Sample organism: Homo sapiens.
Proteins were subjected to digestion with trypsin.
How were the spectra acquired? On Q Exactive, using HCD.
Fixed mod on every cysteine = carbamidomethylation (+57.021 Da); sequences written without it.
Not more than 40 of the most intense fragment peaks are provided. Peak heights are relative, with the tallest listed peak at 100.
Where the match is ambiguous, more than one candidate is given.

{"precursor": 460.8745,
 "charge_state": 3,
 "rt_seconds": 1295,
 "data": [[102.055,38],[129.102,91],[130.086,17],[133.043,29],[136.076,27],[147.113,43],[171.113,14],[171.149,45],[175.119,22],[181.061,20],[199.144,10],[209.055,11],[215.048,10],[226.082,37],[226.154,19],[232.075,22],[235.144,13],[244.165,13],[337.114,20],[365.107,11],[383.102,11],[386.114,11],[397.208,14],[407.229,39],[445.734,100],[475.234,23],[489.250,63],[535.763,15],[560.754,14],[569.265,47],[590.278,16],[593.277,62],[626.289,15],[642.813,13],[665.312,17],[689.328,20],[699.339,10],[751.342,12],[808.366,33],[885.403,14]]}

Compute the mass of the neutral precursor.
1379.602 Da. Working: subtract the proton mass 1.00728 from the m/z, then multiply by 3.

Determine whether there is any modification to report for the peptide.
No, nothing to report.

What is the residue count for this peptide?
It contains 11 residues.

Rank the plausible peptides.
ENCSPKEEPYK
Reliability: high

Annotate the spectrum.
147.113 y(1), 407.229 y(3), 665.312 y(5), 397.208 y(6)^2+, 445.734 y(7)^2+, 489.250 y(8)^2+, 569.265 y(9)^2+, 626.289 y(10)^2+, 129.102 y(1)-H2O, 130.086 y(1)-NH3, 560.754 y(9)-NH3^2+, 226.082 b(2)-H2O, 386.114 b(3)-H2O, 102.055 a(1), 226.154 int. PK, 133.043 imm C(cam), 136.076 imm Y

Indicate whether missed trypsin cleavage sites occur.
Missed cleavage count: 1; located after K6.

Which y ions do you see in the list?
y1, y3, y5, y6, y7, y8, y9 and y10.

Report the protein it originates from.
Sodium/myo-inositol cotransporter (SLC5A3, P53794), residues 556 to 566.